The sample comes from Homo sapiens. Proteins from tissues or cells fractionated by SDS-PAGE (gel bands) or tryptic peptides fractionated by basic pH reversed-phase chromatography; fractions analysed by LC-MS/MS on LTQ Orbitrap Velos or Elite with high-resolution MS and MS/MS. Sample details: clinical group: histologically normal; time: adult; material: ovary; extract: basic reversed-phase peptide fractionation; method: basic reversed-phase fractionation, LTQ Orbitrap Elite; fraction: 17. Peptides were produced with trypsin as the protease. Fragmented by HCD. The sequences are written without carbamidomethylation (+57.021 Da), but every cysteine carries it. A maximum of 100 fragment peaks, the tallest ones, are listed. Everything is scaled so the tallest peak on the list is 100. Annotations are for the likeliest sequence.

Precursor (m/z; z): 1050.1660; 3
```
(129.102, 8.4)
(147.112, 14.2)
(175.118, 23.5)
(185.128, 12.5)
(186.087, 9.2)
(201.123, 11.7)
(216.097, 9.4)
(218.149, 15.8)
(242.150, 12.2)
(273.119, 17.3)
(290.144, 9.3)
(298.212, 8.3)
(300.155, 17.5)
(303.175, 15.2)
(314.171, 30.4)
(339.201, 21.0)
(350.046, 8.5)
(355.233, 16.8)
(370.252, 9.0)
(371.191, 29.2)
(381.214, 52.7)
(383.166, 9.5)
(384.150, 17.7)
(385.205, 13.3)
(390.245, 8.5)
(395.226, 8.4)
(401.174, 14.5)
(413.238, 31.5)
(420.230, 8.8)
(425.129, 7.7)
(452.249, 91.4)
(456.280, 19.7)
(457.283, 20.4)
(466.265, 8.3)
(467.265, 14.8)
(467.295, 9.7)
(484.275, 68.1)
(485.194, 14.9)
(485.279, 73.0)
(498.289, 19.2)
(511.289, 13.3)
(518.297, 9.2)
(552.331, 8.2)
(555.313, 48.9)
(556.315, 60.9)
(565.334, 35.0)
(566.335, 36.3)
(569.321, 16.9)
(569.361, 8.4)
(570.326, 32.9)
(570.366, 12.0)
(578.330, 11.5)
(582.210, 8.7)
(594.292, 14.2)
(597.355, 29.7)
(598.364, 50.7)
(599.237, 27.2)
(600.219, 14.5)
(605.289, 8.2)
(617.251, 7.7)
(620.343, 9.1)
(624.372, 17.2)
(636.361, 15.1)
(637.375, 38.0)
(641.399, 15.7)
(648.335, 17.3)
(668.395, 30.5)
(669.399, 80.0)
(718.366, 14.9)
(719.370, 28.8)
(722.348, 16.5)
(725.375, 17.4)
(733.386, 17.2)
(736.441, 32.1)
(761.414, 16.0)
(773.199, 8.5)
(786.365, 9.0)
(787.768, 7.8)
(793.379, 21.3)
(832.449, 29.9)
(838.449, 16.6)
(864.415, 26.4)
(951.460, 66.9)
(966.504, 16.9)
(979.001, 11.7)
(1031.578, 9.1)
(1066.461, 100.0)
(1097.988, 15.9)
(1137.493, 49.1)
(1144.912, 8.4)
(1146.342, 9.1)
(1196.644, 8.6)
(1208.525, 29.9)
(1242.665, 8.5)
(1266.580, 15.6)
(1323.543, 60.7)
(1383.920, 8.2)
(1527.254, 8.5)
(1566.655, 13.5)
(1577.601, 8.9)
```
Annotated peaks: 175.118 y1 | 303.175 y2 | 594.292 y4 | 722.348 y5 | 951.460 y8 | 216.097 b2 | 273.119 b3 | 401.174 b4 | 617.251 b6 | 383.166 b4-H2O | 384.150 b4-NH3 | 485.194 b5-NH3 | 599.237 b6-H2O | 600.219 b6-NH3
Interpretation: QSGQTDPLQKEELQSGVDAAN(+0.98)SAAQQYQR (confidence 40%); or QSGQTDPLQKEELQ(+0.98)SGVDAANSAAQQYQR (confidence 30%); or QSGQTDPLQ(+0.98)KEELQSGVDAANSAAQQYQR (confidence 15%)
The peaks do not settle the modification site.
Protein match: Ras GTPase-activating-like protein IQGAP1 (IQGAP1, P46940)
Position in protein: 359-387